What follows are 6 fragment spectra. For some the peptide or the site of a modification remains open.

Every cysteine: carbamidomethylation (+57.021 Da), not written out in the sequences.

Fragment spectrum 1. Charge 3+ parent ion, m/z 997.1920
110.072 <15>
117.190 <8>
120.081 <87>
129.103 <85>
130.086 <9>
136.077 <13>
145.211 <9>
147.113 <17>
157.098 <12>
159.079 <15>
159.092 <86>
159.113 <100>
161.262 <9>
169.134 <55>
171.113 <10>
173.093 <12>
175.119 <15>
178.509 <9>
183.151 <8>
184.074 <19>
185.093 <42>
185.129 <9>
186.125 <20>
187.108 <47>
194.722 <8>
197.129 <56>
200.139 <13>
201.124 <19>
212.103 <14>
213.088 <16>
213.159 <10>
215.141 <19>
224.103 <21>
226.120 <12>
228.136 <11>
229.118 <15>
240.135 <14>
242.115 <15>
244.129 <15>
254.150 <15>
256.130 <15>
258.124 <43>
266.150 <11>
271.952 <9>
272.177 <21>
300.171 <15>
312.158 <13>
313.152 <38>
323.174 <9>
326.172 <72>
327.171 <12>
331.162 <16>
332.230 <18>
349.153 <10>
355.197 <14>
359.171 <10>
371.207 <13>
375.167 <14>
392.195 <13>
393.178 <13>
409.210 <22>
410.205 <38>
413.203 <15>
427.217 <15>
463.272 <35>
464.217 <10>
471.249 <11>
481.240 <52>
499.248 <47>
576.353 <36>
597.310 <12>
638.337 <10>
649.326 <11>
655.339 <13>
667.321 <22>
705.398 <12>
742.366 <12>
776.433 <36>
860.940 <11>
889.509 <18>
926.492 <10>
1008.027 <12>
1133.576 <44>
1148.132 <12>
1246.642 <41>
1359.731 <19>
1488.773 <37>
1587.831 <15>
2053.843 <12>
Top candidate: SVGTTAWIASPVETVELLDELAELMGKK at M+2
Probability correct: 0.90
Chemical formula: C133H219N31O44S
Assignments: 129.103 -> y1-H2O, 130.086 -> y1-NH3, 147.113 -> y1, 159.092 -> imm W, 159.113 -> a2, 187.108 -> b2, 226.120 -> b3-H2O, 244.129 -> b3, 256.130 -> ASP internal, 326.172 -> PVE internal, 327.171 -> b4-H2O, 331.162 -> GTTA internal, 332.230 -> y3, 355.197 -> ASPV internal, 359.171 -> TAW internal, 371.207 -> AWI internal, 413.203 -> SPVE internal, 427.217 -> PVET internal, 463.272 -> y4, 499.248 -> b6-H2O, 576.353 -> y5, 705.398 -> y6, 776.433 -> y7, 889.509 -> y8, 1133.576 -> y10, 1359.731 -> y12, 1488.773 -> y13

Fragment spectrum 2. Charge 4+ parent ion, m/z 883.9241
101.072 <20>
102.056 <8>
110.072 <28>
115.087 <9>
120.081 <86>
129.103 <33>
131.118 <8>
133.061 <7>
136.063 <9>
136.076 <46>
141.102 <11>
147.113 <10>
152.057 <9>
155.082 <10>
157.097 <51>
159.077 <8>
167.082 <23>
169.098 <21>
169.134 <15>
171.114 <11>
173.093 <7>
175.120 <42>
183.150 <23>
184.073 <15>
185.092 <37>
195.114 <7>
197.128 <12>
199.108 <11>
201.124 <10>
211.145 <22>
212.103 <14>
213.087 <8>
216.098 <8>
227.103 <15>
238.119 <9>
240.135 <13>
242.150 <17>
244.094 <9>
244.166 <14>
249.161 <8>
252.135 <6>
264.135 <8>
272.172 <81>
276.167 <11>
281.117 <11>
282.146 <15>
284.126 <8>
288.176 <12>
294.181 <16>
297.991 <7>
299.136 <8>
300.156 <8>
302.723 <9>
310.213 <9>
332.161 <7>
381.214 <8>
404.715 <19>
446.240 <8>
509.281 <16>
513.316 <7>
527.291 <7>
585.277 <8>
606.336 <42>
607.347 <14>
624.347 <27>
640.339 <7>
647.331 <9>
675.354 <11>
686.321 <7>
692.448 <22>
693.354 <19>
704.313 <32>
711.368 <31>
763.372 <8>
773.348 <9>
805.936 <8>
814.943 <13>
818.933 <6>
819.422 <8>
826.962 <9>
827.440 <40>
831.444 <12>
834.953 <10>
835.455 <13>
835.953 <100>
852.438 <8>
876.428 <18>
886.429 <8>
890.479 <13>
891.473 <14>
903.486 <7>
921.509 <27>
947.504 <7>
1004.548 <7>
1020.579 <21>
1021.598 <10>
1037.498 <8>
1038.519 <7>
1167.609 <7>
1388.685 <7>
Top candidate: SPPVTGTAPLVLQTGVGYAHGPMSPMIS(ph)PPAS(ph)PR at M+2
Probability correct: 0.85
Competing matches: other [0.15]
Chemical formula: C150H242N40O50P2S2
Assignments: 101.072 -> imm Q, 110.072 -> imm H, 136.076 -> imm Y, 157.097 -> a2, 167.082 -> b2-H2O, 175.120 -> y1, 185.092 -> b2, 264.135 -> b3-H2O, 272.172 -> y2, 282.146 -> b3, 294.181 -> PPV internal, 310.213 -> PLV internal, 381.214 -> b4, 509.281 -> y5-H3PO4, 606.336 -> y6-H3PO4, 640.339 -> b7, 693.354 -> b8-H2O, 704.313 -> y6, 711.368 -> b8, 773.348 -> y7-H3PO4, 886.429 -> y8-H3PO4, 903.486 -> b10-H2O, 921.509 -> b10, 1020.579 -> b11

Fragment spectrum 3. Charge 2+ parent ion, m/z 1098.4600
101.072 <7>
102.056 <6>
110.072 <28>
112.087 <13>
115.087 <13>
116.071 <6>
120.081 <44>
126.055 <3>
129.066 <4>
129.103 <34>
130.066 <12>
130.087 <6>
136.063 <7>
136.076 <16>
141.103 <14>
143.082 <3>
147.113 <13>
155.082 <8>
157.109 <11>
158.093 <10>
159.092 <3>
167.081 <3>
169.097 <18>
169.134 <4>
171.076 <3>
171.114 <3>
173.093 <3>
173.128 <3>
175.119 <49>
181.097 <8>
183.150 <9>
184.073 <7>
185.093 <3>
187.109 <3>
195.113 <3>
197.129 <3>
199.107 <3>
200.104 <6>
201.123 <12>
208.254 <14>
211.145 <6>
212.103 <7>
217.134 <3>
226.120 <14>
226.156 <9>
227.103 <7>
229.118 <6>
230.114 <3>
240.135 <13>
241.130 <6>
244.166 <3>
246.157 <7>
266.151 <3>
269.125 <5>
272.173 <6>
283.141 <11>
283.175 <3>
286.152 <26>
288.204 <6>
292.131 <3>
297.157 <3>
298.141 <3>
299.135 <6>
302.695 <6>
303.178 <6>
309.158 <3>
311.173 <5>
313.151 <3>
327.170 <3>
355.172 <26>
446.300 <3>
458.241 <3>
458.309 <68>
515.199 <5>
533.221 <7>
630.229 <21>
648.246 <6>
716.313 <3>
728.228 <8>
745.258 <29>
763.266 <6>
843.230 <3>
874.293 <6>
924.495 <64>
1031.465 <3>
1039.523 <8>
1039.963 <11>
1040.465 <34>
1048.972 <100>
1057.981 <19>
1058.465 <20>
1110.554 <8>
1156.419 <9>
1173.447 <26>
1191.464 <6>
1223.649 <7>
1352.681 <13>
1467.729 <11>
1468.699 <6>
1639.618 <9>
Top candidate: RES(ph)CDDEIADGFFDLVAR at M+1
Probability correct: 0.99
Chemical formula: C89H136N25O36PS
Assignments: 102.056 -> imm E, 112.087 -> imm R-NH3, 120.081 -> imm F, 157.109 -> y1-H2O, 158.093 -> y1-NH3, 171.114 -> VA internal, 175.119 -> y1, 201.123 -> DL-CO internal, 229.118 -> DL internal, 246.157 -> y2, 269.125 -> b2-NH3, 286.152 -> b2, 355.172 -> b3-H3PO4, 458.309 -> y4, 515.199 -> b4-H3PO4, 630.229 -> b5-H3PO4, 745.258 -> b6-H3PO4, 843.230 -> b6, 874.293 -> b7-H3PO4, 924.495 -> y8, 1039.523 -> y9, 1048.972 -> parent-H3PO4++, 1110.554 -> y10, 1156.419 -> b9, 1173.447 -> b10-H3PO4, 1223.649 -> y11, 1352.681 -> y12, 1467.729 -> y13, 1639.618 -> b14-H3PO4

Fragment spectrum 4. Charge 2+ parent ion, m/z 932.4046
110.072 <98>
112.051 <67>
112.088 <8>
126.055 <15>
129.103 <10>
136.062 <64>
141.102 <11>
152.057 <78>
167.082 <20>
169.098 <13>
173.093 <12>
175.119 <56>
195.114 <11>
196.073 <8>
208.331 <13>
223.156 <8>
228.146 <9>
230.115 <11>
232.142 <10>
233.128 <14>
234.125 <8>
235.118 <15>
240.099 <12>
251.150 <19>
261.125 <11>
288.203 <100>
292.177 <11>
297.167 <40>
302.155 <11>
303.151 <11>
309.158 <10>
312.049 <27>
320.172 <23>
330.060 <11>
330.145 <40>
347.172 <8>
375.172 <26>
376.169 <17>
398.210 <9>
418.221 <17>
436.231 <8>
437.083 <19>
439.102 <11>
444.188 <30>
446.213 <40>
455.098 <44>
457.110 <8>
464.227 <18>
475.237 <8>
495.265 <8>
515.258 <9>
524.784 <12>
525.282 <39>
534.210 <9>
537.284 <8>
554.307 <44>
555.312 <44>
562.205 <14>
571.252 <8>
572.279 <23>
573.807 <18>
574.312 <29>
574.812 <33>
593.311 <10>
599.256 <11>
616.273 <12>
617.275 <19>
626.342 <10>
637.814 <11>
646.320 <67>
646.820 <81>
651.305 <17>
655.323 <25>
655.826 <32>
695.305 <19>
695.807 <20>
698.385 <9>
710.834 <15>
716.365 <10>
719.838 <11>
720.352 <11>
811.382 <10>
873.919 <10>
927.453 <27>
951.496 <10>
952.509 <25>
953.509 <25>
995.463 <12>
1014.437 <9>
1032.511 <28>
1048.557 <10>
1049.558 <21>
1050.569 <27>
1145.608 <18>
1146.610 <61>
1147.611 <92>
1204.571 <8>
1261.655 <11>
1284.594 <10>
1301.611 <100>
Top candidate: GSS(ph)LHPGDSTQAQNDIR at M+1
Probability correct: 0.65
Competing matches: GS(ph)SLHPGDSTQAQNDIR at M+1 [0.20]; other [0.15]
The fragments leave the site open.
Assignments under the best match: 110.072 -> imm H, 112.088 -> imm R-NH3, 175.119 -> y1, 288.203 -> y2, 464.227 -> b5-H3PO4, 534.210 -> a5, 562.205 -> b5, 651.305 -> y12++, 710.834 -> y13-H2O++, 716.365 -> y6, 719.838 -> y13++, 927.453 -> y8-H2O, 1032.511 -> y9, 1204.571 -> y11, 1284.594 -> y12-NH3, 1301.611 -> y12

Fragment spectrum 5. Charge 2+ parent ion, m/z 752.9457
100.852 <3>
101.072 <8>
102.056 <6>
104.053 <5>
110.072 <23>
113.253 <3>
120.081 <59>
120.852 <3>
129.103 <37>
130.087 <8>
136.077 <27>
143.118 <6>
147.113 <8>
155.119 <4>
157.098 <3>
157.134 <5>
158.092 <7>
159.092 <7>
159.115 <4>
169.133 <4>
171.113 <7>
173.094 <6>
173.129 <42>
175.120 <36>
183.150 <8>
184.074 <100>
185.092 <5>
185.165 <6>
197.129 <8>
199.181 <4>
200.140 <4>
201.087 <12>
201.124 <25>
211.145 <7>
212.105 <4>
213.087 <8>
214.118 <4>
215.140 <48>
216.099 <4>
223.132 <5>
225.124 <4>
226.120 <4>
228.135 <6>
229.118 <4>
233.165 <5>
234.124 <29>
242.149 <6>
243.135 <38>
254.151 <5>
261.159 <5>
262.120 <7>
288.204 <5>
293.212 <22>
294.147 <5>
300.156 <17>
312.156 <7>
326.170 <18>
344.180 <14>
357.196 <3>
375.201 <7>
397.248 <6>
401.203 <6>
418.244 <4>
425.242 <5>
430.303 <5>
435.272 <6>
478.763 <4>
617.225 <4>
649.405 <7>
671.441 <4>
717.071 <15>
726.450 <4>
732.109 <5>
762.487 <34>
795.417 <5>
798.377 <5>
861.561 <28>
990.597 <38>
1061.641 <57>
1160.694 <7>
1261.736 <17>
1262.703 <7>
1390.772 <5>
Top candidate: IETVAEVLTLFLR at M+1
Probability correct: 0.99
Chemical formula: C70H118N16O20
Assignments: 102.056 -> imm E, 120.081 -> imm F, 143.118 -> VA-CO internal, 158.092 -> y1-NH3, 171.113 -> VA internal, 173.094 -> AE-CO internal, 173.129 -> TV-CO internal, 175.120 -> y1, 201.087 -> AE internal, 201.124 -> TV internal, 215.140 -> a2, 225.124 -> b2-H2O, 229.118 -> EV internal, 233.165 -> LF-CO internal, 243.135 -> b2, 261.159 -> LF internal, 288.204 -> y2, 300.156 -> VAE internal, 326.170 -> b3-H2O, 344.180 -> b3, 401.203 -> ETVA internal, 418.244 -> y3-NH3, 425.242 -> b4-H2O, 435.272 -> y3, 649.405 -> y5, 762.487 -> y6, 861.561 -> y7, 990.597 -> y8, 1061.641 -> y9, 1160.694 -> y10, 1261.736 -> y11, 1390.772 -> y12

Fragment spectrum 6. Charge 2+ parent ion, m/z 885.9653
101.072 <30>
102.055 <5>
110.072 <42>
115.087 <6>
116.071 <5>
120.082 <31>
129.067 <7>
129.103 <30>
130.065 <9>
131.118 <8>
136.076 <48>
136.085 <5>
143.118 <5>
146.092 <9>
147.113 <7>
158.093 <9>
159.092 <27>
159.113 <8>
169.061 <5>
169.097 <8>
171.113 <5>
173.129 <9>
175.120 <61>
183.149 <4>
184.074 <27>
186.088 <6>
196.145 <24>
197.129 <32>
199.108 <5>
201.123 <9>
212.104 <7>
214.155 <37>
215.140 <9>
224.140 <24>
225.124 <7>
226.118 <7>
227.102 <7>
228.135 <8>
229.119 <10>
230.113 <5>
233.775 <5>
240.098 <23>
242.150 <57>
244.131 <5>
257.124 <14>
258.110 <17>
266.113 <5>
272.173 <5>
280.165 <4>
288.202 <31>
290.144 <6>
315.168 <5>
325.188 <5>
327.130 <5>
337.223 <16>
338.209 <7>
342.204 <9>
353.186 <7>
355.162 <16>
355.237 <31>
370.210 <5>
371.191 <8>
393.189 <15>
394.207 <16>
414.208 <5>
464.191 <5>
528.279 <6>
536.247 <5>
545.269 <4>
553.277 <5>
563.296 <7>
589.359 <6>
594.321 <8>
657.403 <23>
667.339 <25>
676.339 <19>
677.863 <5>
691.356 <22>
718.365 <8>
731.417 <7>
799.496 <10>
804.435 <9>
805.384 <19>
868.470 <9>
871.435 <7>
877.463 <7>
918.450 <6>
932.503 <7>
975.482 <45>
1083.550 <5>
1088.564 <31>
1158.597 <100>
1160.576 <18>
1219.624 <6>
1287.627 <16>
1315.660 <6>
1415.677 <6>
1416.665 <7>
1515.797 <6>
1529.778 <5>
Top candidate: QLLQEPEQIQAVMSR at M+1
Probability correct: 0.99
Chemical formula: C75H128N22O25S
Assignments: 101.072 -> a1, 102.055 -> imm E, 158.093 -> y1-NH3, 175.120 -> y1, 214.155 -> a2, 224.140 -> b2-H2O, 225.124 -> b2-NH3, 242.150 -> b2, 337.223 -> b3-H2O, 338.209 -> b3-NH3, 355.162 -> QEP internal, 355.237 -> b3, 370.210 -> QIQ internal, 371.191 -> LQE internal, 393.189 -> y3, 394.207 -> y7-NH3++, 563.296 -> y5, 594.321 -> b5-H2O, 667.339 -> PEQIQA internal, 691.356 -> y6, 804.435 -> y7, 932.503 -> y8, 1158.597 -> y10, 1287.627 -> y11, 1415.677 -> y12

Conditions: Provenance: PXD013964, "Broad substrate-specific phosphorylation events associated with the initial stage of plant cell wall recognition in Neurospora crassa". Sample source (organism): Neurospora crassa. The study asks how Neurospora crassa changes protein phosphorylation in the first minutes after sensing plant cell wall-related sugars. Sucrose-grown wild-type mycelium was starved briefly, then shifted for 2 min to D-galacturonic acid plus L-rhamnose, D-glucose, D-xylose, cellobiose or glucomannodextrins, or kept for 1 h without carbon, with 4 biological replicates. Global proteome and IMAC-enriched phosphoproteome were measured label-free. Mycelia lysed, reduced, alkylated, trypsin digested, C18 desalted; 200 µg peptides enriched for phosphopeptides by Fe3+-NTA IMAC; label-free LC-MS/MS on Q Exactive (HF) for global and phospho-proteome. enzyme=trypsin.